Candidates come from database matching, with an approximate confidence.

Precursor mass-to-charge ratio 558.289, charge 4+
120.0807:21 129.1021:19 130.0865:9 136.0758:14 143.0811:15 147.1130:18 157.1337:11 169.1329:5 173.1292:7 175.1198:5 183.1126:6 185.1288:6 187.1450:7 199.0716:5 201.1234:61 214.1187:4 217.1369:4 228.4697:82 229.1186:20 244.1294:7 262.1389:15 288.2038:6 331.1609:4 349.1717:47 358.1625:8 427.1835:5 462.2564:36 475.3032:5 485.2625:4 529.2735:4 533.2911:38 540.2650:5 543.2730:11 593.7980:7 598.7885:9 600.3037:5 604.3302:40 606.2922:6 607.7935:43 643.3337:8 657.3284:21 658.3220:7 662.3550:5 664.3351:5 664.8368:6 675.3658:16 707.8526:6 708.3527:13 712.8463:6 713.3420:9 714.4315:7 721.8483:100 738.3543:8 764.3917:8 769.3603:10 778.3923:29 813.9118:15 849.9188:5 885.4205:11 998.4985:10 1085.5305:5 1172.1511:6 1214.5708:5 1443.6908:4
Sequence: DLESLFHRSEVELAAALSDK
Certainty: almost certain
Modifications: none | Formula: C97H156N26O34 | Theoretical neutral mass: 2229.1277 Da | Explained intensity: 70% | Cleavages seen: 14 of 19 | Protein: Lamin-B2 (LMNB2, Q03252) | Position in protein: 151-170 | Measured neutral mass: 2229.127 Da
Labelled peaks:
120.0807	imm F
129.1021	y1-18
130.0865	y1-17
143.0811	internal-AA
147.1130	y1
157.1337	internal-LA-28
185.1288	internal-LA
201.1234	a2
214.1187	internal-AAA
229.1186	b2
244.1294	y2-18
262.1389	y2
331.1609	y3-18
349.1717	y3
358.1625	b3
427.1835	b4-18
462.2564	y4
533.2911	y5
540.2650	b5-18
543.2730	b9^2
598.7885	b10-18^2
604.3302	y6
607.7935	b10^2
657.3284	b11^2
675.3658	y7
712.8463	b12-18^2
713.3420	b12-17^2
721.8483	b12^2
778.3923	b13^2
813.9118	b14^2
998.4985	b8
1085.5305	b9
1214.5708	b10

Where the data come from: Derived from Homo sapiens. The proteins had been digested by trypsin. Fragmentation by HCD; spectra measured on Orbitrap Exploris 480.